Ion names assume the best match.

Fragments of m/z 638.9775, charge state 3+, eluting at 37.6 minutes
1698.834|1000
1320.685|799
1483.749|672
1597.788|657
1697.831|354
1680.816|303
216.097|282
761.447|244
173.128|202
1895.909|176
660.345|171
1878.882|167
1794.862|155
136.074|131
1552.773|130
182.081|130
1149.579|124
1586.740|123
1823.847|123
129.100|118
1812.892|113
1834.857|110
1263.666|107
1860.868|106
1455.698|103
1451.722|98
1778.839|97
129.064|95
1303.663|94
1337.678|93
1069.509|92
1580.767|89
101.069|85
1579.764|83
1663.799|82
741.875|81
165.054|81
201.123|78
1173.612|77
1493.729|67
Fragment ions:
y1+: 182.081
y10+: 1069.509
y14+: 1455.698
y15+: 1586.740
b2+: 201.123
a2+: 173.128
imm(Q): 101.069
imm(Y): 136.074
Best match: SLQMGSNKGASQRGMTVY
Assignment confidence: 90%
PTMs: none; Chemical formula: C78H131N25O27S2; Calculated monoisotopic mass: 1913.9088 Da; Error: +1.0 ppm; Intensity explained: 12%; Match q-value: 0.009; Organism: Mus musculus; Observed mass: 1913.911 Da

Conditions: This one is from Mus musculus. Peptides analyzed as is, no protease digest. MS instrument: Q Exactive.